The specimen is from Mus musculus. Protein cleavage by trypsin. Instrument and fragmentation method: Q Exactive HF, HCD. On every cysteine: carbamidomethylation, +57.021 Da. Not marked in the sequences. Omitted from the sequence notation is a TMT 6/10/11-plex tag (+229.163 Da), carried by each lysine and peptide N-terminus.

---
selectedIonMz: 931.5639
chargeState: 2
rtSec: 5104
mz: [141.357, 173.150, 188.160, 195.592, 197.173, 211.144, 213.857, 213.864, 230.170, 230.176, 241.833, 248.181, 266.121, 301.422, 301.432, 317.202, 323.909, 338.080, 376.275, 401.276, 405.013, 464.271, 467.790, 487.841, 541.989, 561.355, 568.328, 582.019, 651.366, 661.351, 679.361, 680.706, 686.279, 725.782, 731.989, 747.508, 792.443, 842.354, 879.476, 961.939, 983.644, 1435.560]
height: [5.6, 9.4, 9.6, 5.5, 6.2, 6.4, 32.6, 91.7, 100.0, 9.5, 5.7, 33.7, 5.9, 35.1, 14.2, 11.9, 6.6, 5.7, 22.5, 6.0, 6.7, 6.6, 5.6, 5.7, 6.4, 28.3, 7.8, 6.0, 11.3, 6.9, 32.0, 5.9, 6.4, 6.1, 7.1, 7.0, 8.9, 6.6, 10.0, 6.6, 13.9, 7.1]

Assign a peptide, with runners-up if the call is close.
SFSQLSPLVLGQK
Match probability: 0.99

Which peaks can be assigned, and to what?
tag ion (230.170), b1 (317.202), y1 (376.275), b2 (464.271), y3 (561.355), a4 (651.366), b4-H2O (661.351), b4 (679.361), b5 (792.443), b6 (879.476), y7 (983.644)

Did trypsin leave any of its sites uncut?
It has none.

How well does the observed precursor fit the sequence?
Expected m/z 931.5612; deviation +2.9 ppm.